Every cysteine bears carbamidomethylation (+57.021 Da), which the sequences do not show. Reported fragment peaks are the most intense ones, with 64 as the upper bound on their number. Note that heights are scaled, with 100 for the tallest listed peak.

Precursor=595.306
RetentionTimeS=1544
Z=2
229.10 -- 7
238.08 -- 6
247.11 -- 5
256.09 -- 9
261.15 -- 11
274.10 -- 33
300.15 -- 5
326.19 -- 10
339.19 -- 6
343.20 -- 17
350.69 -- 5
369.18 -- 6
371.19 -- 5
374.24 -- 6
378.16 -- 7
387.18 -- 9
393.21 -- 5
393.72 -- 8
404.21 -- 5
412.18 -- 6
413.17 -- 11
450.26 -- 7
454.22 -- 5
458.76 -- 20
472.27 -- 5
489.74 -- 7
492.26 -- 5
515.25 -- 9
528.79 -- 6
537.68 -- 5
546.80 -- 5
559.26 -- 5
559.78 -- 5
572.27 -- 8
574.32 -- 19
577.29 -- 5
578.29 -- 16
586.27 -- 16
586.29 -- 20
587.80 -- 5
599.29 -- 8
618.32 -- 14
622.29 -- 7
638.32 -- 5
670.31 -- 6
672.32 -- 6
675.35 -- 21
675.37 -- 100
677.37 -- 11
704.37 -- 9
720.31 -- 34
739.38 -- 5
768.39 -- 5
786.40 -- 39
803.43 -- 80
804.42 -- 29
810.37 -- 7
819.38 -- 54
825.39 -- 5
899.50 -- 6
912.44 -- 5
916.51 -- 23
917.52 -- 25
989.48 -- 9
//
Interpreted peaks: 256.09 -> b(3)-H2O+; 261.15 -> y(2)+; 274.10 -> b(3)+; 343.20 -> int TLQ; 369.18 -> b(4)-H2O+; 374.24 -> y(3)+; 387.18 -> b(4)+; 393.21 -> y(7)-H2O++; 458.76 -> y(8)++; 515.25 -> b(5)+; 528.79 -> y(10)-H2O++; 574.32 -> y(5)+; 586.29 -> parent-H2O++; 675.37 -> y(6)+; 786.40 -> y(7)-NH3+; 803.43 -> y(7)+; 899.50 -> y(8)-NH3+; 912.44 -> b(9)-NH3+; 916.51 -> y(8)+; 917.52 -> y(8)+ M+1
Proposed peptide: DGTLQTEALNK
Probability: 0.99
Mods: none
Theoretical neutral mass: 1188.5986 Da
Matched intensity: 52%
Cleavages seen: 6 of 10
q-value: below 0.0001
Taxon: Flavobacterium johnsoniae
Precursor neutral mass: 1188.597 Da
Order not fixed by the main ion series: D1-T3, E7-A8, N10-K11

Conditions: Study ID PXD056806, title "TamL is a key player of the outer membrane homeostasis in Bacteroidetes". Derived from Flavobacterium johnsoniae. Conditions of this sample: medium: CYE medium. Digested with trypsin. Instrument of acquisition: timsTOF Pro.